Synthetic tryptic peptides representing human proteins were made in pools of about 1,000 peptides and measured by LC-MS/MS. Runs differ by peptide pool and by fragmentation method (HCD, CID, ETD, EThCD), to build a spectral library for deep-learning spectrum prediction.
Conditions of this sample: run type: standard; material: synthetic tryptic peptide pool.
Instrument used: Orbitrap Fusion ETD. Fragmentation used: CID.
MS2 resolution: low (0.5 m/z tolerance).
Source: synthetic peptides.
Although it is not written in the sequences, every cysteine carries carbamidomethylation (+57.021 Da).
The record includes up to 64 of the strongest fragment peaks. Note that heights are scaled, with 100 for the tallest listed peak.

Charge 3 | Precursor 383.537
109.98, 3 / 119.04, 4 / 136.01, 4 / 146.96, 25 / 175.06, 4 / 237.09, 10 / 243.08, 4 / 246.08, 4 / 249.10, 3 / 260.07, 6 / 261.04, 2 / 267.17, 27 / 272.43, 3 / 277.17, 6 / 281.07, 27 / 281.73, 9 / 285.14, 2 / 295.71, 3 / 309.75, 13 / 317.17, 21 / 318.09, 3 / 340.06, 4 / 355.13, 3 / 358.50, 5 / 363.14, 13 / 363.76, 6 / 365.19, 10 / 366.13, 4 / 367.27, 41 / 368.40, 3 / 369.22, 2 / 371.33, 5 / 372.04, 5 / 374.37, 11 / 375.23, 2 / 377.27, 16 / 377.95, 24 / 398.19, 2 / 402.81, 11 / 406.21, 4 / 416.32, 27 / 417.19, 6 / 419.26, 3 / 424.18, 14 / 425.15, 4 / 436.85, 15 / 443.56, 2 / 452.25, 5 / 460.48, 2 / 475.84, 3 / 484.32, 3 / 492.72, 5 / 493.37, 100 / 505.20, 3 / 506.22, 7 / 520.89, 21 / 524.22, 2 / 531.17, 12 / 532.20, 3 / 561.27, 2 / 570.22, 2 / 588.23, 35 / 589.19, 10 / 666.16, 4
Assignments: 175.06 y1 +R; 246.08 y2 +A; 317.17 y3 +A; 416.32 y4 +V; 531.17 y5 +D; 588.23 y6 +G; 363.14 y7^2 +H; 436.85 y8^2 +F; 493.37 y9^2 +L; 277.17 b2 +[Delta:H(2)C(2)]-HL; 424.18 b3 +F; 561.27 b4 +H; 281.07 b4^2; 309.75 b5^2 +G; 367.27 b6^2 +D; 398.19 y4-H2O; 406.21 b3-H2O; 136.01 a1; 249.10 a2; 109.98 imm(H); 417.19 y4 iso1; 425.15 b3 iso1; 532.20 y5 iso1; 589.19 y6 iso1
What it could be:
  [Delta:H(2)C(2)]-HLFHGDVAAR [80%]
Precursor neutral mass: 1147.589 Da